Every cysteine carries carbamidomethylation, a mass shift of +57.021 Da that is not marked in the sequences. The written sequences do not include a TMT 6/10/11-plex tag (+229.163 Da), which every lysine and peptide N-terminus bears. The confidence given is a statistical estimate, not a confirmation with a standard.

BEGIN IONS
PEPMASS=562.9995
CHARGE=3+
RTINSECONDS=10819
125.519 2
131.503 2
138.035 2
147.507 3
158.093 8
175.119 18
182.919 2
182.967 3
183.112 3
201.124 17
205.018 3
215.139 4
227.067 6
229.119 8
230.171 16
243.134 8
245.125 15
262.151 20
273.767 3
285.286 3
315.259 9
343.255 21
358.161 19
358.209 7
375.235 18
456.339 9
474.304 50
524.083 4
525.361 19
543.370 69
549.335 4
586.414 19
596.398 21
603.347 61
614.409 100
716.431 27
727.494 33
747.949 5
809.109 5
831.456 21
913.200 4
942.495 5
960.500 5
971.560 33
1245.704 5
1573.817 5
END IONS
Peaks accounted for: y1 = 175.12 | y2 = 262.15 | y3 = 375.24 | y4 = 474.30 | y5 = 603.35 | y6 = 716.43 | y7 = 831.46 | y8 = 960.50 | b1 = 343.26 | b2 = 456.34 | b3 = 543.37 | b4 = 614.41 | b5 = 727.49 | b7 = 971.56 | y1-17 = 158.09 | y2-17 = 245.13 | y3-17 = 358.21 | y8-18 = 942.50 | b3-18 = 525.36 | b4-18 = 596.40 | a1 = 315.26 | a4 = 586.41 | internal LS-18 = 183.11 | internal LS = 201.12 | internal LE-28 = 215.14 | internal DL = 229.12 | internal LE = 243.13 | internal LED = 358.16 | cleaved tag = 230.17
ID: LLSALEDLEVLSR
Match confidence: near certain, 99%
Precursor mass error: +0.0 ppm
Share of listed intensity explained: 91%
Protein: Mediator of RNA polymerase II transcription subunit 4 (MED4, Q9NPJ6)
Position in protein: 30-42
Protein's organism: Homo sapiens
Order not shown by the fragments: none

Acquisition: Organism: Homo sapiens. Sample conditions: material: lung tissue; clinical group: never-smoker lung adenocarcinoma without EGFR or ALK alteration; extract: tryptic peptides, high-pH reversed-phase fraction, global proteome; fraction: 8. Digest: trypsin. The spectra come from Q Exactive, and fragmentation was by HCD.